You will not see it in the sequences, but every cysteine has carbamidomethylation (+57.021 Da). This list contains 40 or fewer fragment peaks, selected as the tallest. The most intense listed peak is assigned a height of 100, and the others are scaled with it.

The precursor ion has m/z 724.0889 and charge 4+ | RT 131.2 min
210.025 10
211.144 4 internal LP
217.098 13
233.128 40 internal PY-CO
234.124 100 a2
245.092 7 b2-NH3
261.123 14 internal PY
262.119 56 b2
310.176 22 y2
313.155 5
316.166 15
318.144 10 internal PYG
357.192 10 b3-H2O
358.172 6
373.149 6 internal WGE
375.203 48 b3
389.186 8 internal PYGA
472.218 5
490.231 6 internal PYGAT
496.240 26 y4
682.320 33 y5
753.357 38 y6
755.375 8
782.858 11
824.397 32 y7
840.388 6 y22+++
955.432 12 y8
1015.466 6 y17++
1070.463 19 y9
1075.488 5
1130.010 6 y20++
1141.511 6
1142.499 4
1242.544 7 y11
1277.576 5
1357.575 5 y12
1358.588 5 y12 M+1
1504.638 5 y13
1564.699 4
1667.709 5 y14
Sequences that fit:
* NFLPYGATPHKYFDTADMAAWGEYK (confident)
Formula: C136H185N31O38S; Theoretical neutral mass: 2892.3218 Da; Error: +1.6 ppm; Bond coverage: 15 of 24; Protein match: Uncharacterized protein (LtaPh_3543600, A0A640KT76); Location: 94-118; Protein's organism: Leishmania tarentolae; Measured neutral mass: 2892.326 Da; Residues the ladder does not order: N1-F2, P4-Y5, G6-T8, P9-K11, T15-A16, G22-E23, Y24-K25

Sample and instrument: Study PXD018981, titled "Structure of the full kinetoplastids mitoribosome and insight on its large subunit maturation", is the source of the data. The study's record names Leishmania tarentolae and Trypanosoma cruzi cruzi. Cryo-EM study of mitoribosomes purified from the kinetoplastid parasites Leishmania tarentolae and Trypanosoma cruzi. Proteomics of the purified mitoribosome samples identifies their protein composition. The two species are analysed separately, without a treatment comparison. Digestion: trypsin. Precursors were fragmented using HCD; instrument: Q Exactive.